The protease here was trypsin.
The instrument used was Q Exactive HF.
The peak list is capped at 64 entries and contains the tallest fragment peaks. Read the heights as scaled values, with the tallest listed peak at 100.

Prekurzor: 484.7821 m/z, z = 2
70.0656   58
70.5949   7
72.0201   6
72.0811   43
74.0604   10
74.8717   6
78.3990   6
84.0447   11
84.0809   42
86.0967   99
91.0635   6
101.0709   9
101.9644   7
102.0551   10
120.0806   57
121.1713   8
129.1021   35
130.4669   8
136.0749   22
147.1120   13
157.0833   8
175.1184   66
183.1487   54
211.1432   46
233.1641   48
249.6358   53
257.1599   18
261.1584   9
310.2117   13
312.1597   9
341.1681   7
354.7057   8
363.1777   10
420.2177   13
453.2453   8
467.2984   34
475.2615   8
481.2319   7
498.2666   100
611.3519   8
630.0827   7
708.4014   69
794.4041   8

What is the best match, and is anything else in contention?
FIPLPPER (95%)

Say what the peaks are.
70.0656  imm. P
84.0447  imm. E-H2O
86.0967  imm. L/I
102.0551  imm. E
120.0806  imm. F
175.1184  y1
183.1487  int IP-CO
211.1432  int IP
233.1641  a2
249.6358  y4^2+
261.1584  b2
354.7057  y6^2+
481.2319  y4-NH3
498.2666  y4
611.3519  y5
708.4014  y6

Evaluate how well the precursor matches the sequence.
Compared with the calculated m/z (484.7818), the error amounts to +0.6 ppm.

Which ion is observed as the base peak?
The m/z 498.2666 peak is y4, meaning the last 4 residues (PPER), charge 1+.

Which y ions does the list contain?
y1, y4, y5 and y6.